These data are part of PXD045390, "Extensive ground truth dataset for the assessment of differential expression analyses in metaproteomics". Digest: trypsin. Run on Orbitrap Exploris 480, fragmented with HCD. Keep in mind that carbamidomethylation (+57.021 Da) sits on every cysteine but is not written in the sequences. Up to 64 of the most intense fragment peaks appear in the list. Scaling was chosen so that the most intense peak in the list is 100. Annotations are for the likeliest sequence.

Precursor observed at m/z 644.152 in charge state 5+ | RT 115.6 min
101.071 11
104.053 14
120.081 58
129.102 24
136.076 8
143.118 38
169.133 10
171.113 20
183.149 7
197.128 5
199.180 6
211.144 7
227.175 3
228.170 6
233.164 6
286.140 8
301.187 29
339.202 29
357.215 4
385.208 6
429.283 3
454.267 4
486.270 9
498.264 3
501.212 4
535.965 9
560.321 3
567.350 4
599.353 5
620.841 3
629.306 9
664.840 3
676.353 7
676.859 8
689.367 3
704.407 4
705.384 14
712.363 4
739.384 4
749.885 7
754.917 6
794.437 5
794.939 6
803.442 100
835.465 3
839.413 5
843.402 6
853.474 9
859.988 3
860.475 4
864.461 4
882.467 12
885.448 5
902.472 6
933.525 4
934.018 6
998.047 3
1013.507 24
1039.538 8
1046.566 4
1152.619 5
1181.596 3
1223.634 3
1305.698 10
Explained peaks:
| m/z | ion |
|---|---|
| 301.187 | y3 +PGK |
| 429.283 | y4 +K |
| 560.321 | y5 +M |
| 689.367 | y6 +E |
| 902.472 | y8 +NV |
| 1039.538 | y9 +H |
| 1152.619 | y10 +I |
| 705.384 | y13²⁺ +GSI |
| 754.917 | y14²⁺ +V |
| 803.442 | y15²⁺ +P |
| 535.965 | y15³⁺ |
| 859.988 | y16²⁺ +I |
| 933.525 | y17²⁺ +F |
| 171.113 | b2 +AV |
| 286.140 | b3 +D |
| 385.208 | b4 +V |
| 882.467 | b9 |
| 1013.507 | b10 +M |
| 1223.634 | b12 +PL |
| 676.353 | b13²⁺ +Q |
| 749.885 | b14²⁺ +F |
| 129.102 | y1-H2O |
| 885.448 | y8-NH3 |
| 794.437 | y15-H2O²⁺ |
| 794.939 | y15-NH3²⁺ |
| 864.461 | b9-H2O |
| 143.118 | a2 |
| 357.215 | a4 |
| 169.133 | int. PV-CO |
| 183.149 | int. PL-CO |
| 197.128 | int. PV |
| 199.180 | int. II-CO |
| 211.144 | int. PL |
| 227.175 | int. II |
| 228.170 | int. VK |
| 339.202 | int. PLQ |
| 454.267 | int. PVGSI |
| 486.270 | int. PLQF |
| 501.212 | int. PGNTM |
| 567.350 | int. PVGSII |
| 599.353 | int. PLQFI |
| 101.071 | imm(Q) |
| 104.053 | imm(M) |
| 120.081 | imm(F) |
| 676.859 | b13²⁺ iso1 |
| 934.018 | y17²⁺ iso1 |
ID: AVDVKPGNTMPLQFIPVGSIIHNVEMKPGK (99%)
Modified residues: none; Chemical formula: C145H238N38O40S2; Theoretical neutral mass: 3215.7199 Da; Matched intensity: 86%; Backbone bonds with an ion: 18 of 29; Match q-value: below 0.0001; Precursor neutral mass: 3215.724 Da